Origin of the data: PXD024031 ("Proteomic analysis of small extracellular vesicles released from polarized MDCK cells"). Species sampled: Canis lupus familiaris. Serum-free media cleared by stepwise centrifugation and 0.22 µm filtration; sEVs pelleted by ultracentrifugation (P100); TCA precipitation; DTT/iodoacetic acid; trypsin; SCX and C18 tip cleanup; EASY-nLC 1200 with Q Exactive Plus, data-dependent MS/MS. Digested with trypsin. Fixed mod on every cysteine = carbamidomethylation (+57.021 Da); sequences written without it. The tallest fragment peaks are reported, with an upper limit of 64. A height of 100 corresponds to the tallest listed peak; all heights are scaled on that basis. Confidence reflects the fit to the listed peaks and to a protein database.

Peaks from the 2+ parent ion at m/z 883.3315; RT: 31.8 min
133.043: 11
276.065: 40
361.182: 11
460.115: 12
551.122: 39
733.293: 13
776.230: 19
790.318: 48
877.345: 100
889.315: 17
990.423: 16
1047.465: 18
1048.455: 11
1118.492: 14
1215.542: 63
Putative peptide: CDCDPAGISGPCDEGR
Estimated confidence: 99%
PTMs: only the fixed ones
Monoisotopic mass: 1764.6502 Da
Mass error: -1.0 ppm
Backbone bonds with an ion: 8 of 15
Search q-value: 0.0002
Precursor neutral mass: 1764.648 Da
Order not shown by the fragments: C1-D2, C3-D4, A6-G7, P11-D13, E14-R16
Fragment ions: 361.182 -> y3+, 733.293 -> y6+, 790.318 -> y7+, 877.345 -> y8+, 990.423 -> y9+, 1118.492 -> y11+, 1215.542 -> y12+, 276.065 -> b2+, 551.122 -> b4+, 776.230 -> b7+, 889.315 -> b8+, 133.043 -> a1+